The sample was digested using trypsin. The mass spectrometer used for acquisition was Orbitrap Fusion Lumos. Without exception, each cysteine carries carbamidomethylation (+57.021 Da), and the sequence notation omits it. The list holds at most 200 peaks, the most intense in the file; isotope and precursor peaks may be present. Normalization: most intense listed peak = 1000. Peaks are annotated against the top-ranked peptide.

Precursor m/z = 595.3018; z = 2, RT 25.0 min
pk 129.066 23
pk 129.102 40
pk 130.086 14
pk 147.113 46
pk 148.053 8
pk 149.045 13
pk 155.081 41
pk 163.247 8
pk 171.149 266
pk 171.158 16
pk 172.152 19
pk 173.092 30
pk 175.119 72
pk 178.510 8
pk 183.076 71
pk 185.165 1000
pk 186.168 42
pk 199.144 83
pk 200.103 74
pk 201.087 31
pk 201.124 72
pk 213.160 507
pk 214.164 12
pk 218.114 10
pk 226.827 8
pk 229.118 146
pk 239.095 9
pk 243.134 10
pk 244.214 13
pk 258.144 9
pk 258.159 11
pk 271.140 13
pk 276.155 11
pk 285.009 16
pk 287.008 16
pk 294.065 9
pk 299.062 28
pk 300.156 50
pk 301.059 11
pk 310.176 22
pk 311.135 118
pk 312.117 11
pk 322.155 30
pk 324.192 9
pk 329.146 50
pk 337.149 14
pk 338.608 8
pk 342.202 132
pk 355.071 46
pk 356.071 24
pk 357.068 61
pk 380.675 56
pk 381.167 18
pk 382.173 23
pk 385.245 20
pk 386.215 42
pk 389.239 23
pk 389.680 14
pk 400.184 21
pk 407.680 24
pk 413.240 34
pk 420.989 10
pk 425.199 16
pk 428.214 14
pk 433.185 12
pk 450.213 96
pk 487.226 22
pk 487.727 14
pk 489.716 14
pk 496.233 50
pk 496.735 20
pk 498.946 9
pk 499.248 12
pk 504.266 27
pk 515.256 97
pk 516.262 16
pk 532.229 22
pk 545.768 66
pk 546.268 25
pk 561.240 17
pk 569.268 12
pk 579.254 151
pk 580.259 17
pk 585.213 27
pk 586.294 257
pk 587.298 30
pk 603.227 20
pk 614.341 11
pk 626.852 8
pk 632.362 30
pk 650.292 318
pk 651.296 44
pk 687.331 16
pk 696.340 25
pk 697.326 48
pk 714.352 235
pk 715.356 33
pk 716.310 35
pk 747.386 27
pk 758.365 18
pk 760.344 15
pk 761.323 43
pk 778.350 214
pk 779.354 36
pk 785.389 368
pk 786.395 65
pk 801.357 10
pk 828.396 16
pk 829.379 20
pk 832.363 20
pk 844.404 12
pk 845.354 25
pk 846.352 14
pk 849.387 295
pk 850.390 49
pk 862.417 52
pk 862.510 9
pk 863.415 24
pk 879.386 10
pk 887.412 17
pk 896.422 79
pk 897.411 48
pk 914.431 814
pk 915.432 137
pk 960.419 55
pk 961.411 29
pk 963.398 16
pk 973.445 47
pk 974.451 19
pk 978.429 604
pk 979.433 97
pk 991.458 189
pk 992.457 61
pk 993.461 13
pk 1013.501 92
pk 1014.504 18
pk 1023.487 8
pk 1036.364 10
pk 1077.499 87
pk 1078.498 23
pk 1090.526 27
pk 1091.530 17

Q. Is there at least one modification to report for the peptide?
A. None.

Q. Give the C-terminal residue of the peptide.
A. That is lysine (K).

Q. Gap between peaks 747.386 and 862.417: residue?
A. Gap: 115.031 | Match: aspartate (D) | Residue mass: 115.027

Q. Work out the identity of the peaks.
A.
147.113: y1+ +K
276.155: y2+ +E
389.239: y3+ +L
504.266: y4+ +D
632.362: y5+ +K
747.386: y6+ +D
862.417: y7+ +D
991.458: y8+ +E
496.233: y8++
1090.526: y9+ +V
545.768: y9++
199.144: b2+ +VV
801.357: b7+
129.102: y1-H2O+
130.086: y1-NH3+
258.144: y2-H2O+
844.404: y7-H2O+
973.445: y8-H2O+
487.226: y8-H2O++
310.176: b3-H2O+
425.199: b4-H2O+
171.149: a2+
586.294: precursor-H2O++
172.152: a2+ 13C
487.727: y8-H2O++ 13C
496.735: y8++ 13C
546.268: y9++ 13C
863.415: y7+ 13C
974.451: y8-H2O+ 13C
992.457: y8+ 13C
993.461: y8+ 13C2
1091.530: y9+ 13C

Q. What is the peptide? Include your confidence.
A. VVEDDKDLEK
Match confidence: near certain
Further peaks fit a co-eluting peptide: IVEAQAEQM[+15.9949]R, 2+, precursor 595.80. Ions: y1+ 175.119, b2+ 213.160, y2+ 322.155, b3+ 342.202, b4+ 413.240, y3+ 450.213, y4+ 579.254, y5+ 650.292, y6+ 778.350, y7+ 849.387, y8+ 978.429, y9+ 1077.499